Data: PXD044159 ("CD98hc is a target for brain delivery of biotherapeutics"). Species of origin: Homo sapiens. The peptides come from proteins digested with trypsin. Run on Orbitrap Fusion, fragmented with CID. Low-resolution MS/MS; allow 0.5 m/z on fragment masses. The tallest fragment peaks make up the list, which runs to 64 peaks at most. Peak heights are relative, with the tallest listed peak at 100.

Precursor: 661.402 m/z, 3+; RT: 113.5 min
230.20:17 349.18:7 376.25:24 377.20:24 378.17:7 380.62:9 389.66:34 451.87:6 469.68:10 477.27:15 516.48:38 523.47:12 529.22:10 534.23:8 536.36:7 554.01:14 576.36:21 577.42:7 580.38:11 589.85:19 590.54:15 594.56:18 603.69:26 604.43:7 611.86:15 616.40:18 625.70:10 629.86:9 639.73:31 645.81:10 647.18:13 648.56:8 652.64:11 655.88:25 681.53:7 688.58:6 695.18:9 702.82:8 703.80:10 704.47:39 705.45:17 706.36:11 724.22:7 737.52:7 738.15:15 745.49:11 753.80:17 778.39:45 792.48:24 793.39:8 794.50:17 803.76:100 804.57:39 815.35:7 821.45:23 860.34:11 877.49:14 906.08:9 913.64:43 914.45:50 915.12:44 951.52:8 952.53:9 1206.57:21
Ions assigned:
349.18  a1
376.25  y1
377.20  b1
378.17  b1 isotope
451.87  b4^2
477.27  y2
516.48  b5^2
576.36  y3
577.42  y3 isotope
589.85  b6^2
639.73  b7^2
703.80  b8^2
705.45  y4
753.80  b9^2
794.50  y10-H2O^2
803.76  y10^2 or b10^2
951.52  y6
Proposed peptide: (tmt)-FPK(tmt)AEFVEVTK(tmt) (prob. 99%)
Monoisotopic mass: 1981.1857 Da; Explained intensity: 32%; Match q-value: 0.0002; Protein: Albumin (ALB, P02769); Position in protein: 246-256; Species: Bos taurus; Neutral mass: 1981.184 Da